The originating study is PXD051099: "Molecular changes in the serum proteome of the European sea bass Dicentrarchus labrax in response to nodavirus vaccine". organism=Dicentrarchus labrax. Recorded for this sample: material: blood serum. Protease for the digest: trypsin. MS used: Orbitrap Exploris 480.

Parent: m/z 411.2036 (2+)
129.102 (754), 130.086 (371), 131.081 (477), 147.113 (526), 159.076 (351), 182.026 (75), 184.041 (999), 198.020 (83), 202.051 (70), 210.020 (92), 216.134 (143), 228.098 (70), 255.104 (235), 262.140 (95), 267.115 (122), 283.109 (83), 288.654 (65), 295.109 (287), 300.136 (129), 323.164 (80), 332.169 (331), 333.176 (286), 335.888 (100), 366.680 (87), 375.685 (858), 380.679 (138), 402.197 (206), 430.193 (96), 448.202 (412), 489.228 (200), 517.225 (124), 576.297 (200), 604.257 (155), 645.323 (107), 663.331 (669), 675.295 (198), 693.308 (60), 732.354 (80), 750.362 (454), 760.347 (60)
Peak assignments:
| m/z | ion |
|---|---|
| 147.113 | y1 +K |
| 262.140 | y2 +D |
| 333.176 | y3 +A |
| 448.202 | y4 +D |
| 576.297 | y5 +K |
| 288.654 | y5^2 |
| 663.331 | y6 +S |
| 332.169 | y6^2 |
| 750.362 | y7 +S |
| 375.685 | y7^2 |
| 159.076 | b2 +AS |
| 489.228 | b5 +SKD |
| 675.295 | b7 +AD |
| 129.102 | y1-H2O |
| 130.086 | y1-NH3 |
| 430.193 | y4-H2O |
| 645.323 | y6-H2O |
| 323.164 | y6-H2O^2 |
| 732.354 | y7-H2O |
| 366.680 | y7-H2O^2 |
| 228.098 | b3-H2O |
| 131.081 | a2 |
| 402.197 | prec-H2O^2 |
| 216.134 | SK internal |
Assignment: ASSKDADK
How sure: 99%
Mods: none; Molecular formula: C32H56N10O15; Calculated monoisotopic mass: 820.3927 Da; Share of listed intensity explained: 72%; Bonds covered: 7 of 7; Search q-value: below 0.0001; Protein: Vitellogenin domain-containing protein (apobb.1, A0A8C4GX89); Taxon: Dicentrarchus labrax; Residues the ladder does not order: none